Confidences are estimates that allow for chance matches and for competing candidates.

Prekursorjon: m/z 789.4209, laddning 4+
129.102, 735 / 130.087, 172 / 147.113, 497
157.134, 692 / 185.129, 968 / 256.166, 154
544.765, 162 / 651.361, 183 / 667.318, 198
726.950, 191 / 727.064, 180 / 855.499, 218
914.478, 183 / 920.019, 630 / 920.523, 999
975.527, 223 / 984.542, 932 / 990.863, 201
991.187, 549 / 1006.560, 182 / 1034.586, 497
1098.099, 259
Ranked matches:
  LAAASKDESSQVEEEQTLKRPIQVAEAVK - highly likely
Chemical formula: C134H228N38O49 | Share of listed intensity explained: 80% | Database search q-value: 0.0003 | From protein: glutamate synthase (NADH) (LOC101254281, A0A3Q7FKX4)
Fragment annotation:
y1: 147.11
y13++: 726.95
y15++: 855.50
y16++: 920.02
y17++: 984.54
y19++: 1098.10
y24+++: 914.48
y27+++: 990.86
b2: 185.13
b3: 256.17
b11++: 544.77
y1-H2O: 129.10
y1-NH3: 130.09
y17-H2O++: 975.53
a2: 157.13
y16++ iso1: 920.52

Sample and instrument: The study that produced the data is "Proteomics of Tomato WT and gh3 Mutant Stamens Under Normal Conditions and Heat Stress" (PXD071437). Species of origin: Solanum lycopersicum. The sample: strain: Micro-Tom; material: stamens from 10 mm floral buds. Protease for the digest: trypsin. Mass spectrometer: Q Exactive.